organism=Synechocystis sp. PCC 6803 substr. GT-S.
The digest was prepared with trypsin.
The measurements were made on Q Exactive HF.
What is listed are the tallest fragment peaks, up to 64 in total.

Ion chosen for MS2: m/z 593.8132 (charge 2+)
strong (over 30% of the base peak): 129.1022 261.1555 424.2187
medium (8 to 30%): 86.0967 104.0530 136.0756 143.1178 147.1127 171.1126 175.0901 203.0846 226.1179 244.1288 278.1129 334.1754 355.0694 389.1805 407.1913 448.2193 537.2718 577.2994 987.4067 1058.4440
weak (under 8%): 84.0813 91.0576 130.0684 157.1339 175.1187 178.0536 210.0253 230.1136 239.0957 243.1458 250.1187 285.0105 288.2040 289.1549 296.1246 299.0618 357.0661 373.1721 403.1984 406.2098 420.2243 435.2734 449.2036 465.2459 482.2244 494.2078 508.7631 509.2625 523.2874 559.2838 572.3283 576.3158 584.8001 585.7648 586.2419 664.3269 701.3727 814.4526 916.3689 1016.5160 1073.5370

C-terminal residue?
Arginine (R).

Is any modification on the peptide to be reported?
No.

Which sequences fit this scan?
IGSDLEHFIR - very strong, 99%

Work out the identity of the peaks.
86.0967: immonium L/I | 143.1178: a2 | 171.1126: b2 | 175.1187: y1 | 288.2040: y2 | 373.1721: b4 | 435.2734: y3 | 465.2459: y7²⁺ | 508.7631: y8²⁺ | 509.2625: y8²⁺ M+1 | 537.2718: y9²⁺ | 572.3283: y4 | 701.3727: y5 | 814.4526: y6 | 1016.5160: y8 | 1073.5370: y9

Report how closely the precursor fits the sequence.
With a calculated m/z of 593.8144, the error comes to -2.0 ppm.